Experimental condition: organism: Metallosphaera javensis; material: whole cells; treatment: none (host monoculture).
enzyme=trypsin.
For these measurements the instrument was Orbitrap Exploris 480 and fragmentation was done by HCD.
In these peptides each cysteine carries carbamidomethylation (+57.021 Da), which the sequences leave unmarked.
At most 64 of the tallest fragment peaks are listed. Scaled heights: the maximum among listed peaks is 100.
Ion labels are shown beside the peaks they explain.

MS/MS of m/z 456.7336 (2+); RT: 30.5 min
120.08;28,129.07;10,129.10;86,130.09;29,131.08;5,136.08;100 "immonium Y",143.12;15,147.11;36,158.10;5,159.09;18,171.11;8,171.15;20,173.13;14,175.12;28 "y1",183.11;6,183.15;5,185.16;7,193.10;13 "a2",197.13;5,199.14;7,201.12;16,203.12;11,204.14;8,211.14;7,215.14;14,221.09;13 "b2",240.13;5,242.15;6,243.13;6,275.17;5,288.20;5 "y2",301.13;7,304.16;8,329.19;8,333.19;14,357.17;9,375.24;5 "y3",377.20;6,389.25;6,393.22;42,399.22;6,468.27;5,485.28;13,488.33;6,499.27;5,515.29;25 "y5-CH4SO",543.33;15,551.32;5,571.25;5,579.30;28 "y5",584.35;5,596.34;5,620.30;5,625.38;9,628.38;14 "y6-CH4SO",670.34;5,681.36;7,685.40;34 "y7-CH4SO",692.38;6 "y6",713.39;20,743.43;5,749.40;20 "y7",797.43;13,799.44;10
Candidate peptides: {"YGLGM[+15.9949]SLR": "confident, 99%"}
Theoretical neutral mass: 911.4535 Da
Share of listed intensity explained: 32%
Order taken from the database: G4-M5